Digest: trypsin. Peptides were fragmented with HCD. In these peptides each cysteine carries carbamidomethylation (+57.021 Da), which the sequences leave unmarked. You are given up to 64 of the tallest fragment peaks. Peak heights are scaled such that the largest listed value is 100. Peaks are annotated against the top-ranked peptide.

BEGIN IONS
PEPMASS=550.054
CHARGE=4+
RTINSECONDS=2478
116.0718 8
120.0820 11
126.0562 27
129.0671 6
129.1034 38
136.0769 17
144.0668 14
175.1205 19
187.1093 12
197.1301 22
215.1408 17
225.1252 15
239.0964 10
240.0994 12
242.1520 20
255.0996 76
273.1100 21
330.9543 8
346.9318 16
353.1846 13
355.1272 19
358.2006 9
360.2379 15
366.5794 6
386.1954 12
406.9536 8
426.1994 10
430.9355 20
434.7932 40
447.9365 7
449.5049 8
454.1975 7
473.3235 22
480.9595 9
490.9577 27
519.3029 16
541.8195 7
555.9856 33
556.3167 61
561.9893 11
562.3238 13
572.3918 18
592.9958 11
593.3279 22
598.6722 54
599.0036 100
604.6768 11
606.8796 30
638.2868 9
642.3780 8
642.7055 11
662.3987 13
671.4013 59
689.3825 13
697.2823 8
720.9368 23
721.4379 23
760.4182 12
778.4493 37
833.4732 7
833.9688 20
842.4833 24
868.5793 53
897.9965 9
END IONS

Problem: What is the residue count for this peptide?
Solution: Length: 19 residues.

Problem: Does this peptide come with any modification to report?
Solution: Yes, list acetylation on the N-terminus.

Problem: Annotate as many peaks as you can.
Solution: 175.1205 (y1) | 360.2379 (y3) | 473.3235 (y4) | 572.3918 (y5) | 868.5793 (y8) | 434.7932 (y8^2+) | 366.5794 (y10^3+) | 606.8796 (y11^2+) | 671.4013 (y12^2+) | 447.9365 (y12^3+) | 720.9368 (y13^2+) | 480.9595 (y13^3+) | 778.4493 (y14^2+) | 519.3029 (y14^3+) | 842.4833 (y15^2+) | 561.9893 (y15^3+) | 604.6768 (y16^3+) | 144.0668 (b1) | 273.1100 (b2) | 386.1954 (b3) | 662.3987 (y12-H2O^2+) | 833.4732 (y15-H2O^2+) | 833.9688 (y15-NH3^2+) | 897.9965 (y16-NH3^2+) | 255.0996 (b2-H2O) | 116.0718 (a1) | 358.2006 (a3) | 242.1520 (int LQ) | 562.3238 (y15^3+ 13C) | 721.4379 (y13^2+ 13C)

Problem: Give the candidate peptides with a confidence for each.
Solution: (ac)-TELQQDVEDTKPAKVLGKR
How sure: 99%
Lower-ranked matches: none in contention